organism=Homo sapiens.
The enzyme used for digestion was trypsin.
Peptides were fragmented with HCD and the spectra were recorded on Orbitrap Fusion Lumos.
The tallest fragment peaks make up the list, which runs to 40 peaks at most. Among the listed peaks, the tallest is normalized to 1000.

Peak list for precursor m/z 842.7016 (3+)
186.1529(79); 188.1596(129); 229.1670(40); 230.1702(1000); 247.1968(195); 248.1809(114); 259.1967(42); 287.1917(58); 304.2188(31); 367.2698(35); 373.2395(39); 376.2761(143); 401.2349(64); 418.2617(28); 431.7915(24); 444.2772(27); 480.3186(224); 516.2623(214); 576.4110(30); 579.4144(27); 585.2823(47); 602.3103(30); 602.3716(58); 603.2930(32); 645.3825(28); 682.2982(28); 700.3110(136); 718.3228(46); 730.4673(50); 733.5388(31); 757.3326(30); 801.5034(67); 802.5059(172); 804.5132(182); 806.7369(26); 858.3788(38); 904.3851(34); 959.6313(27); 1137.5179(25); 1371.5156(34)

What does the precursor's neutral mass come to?
The value is 2525.083 Da, the product of (m/z − 1.00728) and 3.

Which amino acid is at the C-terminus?
Lysine, K.

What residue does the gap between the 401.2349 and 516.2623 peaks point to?
Gap of 115.0274 observed, consistent with residue mass 115.0269 for aspartate (D).

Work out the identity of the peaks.
230.1702 -> intact tag; 480.3186 -> y4++; 516.2623 -> b3; 376.2761 -> y1; 700.3110 -> b5-H3PO4; 401.2349 -> b2; 287.1917 -> b1; 585.2823 -> b4-H3PO4; 259.1967 -> a1; 373.2395 -> a2; 367.2698 -> y2++; 733.5388 -> y2; 757.3326 -> b6-H3PO4; 959.6313 -> y4; 431.7915 -> y3++

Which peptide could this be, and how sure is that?
(+229.16)-GNDS(+79.97)DGEGES(+79.97)DDPEK(+229.16)K(+229.16)
Match confidence: 0.99

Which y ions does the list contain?
y1, y2, y3 and y4.

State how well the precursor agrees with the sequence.
The theoretical m/z is 842.7012, which gives an error of +0.5 ppm.

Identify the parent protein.
Vacuolar protein sorting-associated protein 4B (VPS4B, O75351), residues 99 to 114.

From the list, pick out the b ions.
b1, b2 and b3.